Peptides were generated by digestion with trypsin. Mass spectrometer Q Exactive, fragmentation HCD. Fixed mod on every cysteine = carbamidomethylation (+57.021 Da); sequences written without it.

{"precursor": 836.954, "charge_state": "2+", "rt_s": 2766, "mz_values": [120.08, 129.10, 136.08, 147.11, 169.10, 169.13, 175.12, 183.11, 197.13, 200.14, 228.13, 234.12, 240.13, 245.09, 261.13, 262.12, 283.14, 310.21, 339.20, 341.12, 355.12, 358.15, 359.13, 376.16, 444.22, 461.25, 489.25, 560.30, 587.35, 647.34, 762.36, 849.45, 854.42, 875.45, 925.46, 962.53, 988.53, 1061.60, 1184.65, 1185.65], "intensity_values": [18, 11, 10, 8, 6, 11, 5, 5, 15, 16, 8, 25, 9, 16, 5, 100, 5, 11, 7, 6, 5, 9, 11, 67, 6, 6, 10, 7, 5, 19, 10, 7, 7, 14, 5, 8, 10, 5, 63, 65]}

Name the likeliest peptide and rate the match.
NFNIPVILDSGGDALK
Estimated probability: 99%

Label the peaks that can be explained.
{"b2": 262.12, "b3": 376.16, "y12 13C": 1185.65, "y12": 1184.65, "a2": 234.12, "y7": 647.34, "imm. F": 120.08, "b2-NH3": 245.09, "int NI-CO": 200.14, "int PV": 197.13, "y9": 875.45, "y1-H2O": 129.10, "int PV-CO": 169.13, "int IPV": 310.21, "b3-NH3": 359.13, "b4": 489.25, "y10": 988.53, "y8": 762.36, "b3-H2O": 358.15, "int NI": 228.13, "y1": 147.11, "y6": 560.30, "a4": 461.25}

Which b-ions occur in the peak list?
b2, b3 and b4.

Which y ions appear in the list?
y1, y6, y7, y8, y9, y10 and y12.